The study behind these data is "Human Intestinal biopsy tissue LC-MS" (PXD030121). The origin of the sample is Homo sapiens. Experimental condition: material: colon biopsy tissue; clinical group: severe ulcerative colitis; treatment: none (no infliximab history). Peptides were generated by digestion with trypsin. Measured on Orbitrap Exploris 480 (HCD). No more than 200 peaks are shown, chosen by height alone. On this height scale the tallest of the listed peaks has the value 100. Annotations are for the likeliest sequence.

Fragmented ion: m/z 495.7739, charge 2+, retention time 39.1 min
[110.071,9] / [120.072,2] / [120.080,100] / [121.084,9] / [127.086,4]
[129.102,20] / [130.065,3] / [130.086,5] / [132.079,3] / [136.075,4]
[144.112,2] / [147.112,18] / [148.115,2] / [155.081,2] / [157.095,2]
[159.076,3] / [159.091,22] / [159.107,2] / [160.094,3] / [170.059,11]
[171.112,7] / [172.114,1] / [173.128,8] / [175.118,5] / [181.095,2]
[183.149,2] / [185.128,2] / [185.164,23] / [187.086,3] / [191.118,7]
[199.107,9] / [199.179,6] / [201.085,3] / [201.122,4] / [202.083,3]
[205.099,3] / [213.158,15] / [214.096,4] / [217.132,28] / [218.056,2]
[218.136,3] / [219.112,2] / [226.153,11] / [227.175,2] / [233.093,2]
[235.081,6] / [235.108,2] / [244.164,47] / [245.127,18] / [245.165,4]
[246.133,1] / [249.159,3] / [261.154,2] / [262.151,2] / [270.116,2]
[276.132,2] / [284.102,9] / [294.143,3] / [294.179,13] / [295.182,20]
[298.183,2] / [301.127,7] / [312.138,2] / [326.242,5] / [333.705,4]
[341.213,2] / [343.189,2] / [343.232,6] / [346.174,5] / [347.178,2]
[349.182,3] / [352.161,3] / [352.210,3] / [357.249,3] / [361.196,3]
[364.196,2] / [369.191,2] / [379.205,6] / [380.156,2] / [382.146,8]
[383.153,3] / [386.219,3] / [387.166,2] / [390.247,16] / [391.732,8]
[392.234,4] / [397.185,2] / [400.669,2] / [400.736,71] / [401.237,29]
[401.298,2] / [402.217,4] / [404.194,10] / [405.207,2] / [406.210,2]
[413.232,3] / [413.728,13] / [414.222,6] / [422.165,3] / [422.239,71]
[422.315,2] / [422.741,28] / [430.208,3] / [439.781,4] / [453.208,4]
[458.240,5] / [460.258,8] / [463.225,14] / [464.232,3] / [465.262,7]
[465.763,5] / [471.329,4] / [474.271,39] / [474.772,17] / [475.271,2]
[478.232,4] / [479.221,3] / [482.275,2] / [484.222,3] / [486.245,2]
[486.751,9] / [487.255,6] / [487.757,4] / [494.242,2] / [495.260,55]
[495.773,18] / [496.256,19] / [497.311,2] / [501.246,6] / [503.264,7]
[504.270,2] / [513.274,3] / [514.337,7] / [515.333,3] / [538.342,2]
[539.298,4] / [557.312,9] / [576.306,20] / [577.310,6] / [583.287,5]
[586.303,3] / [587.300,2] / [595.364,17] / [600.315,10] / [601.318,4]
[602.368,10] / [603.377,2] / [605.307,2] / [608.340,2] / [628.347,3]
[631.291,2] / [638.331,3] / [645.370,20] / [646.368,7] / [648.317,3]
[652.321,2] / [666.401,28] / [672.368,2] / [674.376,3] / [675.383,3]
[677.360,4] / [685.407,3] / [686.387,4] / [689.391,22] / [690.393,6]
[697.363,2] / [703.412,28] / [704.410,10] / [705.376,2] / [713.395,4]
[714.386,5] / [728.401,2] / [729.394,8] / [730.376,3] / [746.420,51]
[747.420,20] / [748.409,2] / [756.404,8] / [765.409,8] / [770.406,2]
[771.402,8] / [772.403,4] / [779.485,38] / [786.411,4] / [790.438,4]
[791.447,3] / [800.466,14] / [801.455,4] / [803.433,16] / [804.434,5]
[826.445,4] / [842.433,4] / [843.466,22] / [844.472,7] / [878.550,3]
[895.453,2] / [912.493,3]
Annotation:
  147.112 y1
  244.164 y2
  343.232 y3
  514.337 y4
  645.370 y5
  746.420 y6
  843.466 y7
  422.239 y7^2
  245.127 b2
  346.174 b3
  648.317 b5
  129.102 y1-18
  130.086 y1-17
  226.153 y2-18
  249.159 y4-17^2
  628.347 y5-17
  729.394 y6-17
  826.445 y7-17
  413.232 y7-18^2
  413.728 y7-17^2
  631.291 b5-17
  217.132 a2
  495.773 precursor^2
  402.217 int MK(+43.01)V
  404.194 int TMK(+43.01)
  501.246 int PTMK(+43.01)
  503.264 int TMK(+43.01)V
  600.315 int PTMK(+43.01)V
  697.363 int PTMK(+43.01)VP
  120.080 immonium F
  121.084 immonium F isotope
  148.115 y1 isotope
  218.136 a2 isotope
  245.165 y2 isotope
  246.133 b2 isotope
  347.178 b3 isotope
  422.741 y7^2 isotope
  504.270 int TMK(+43.01)V isotope
  601.318 int PTMK(+43.01)V isotope
  646.368 y5 isotope
  747.420 y6 isotope
  844.472 y7 isotope
Potential peptides:
#1 FPTMK(+43.01)VPK (prob. 0.90)
Molecular formula: C46H75N11O11S
Matched intensity: 37%
Bond coverage: 7 of 7
Organism: Homo sapiens
Measured neutral mass: 989.533 Da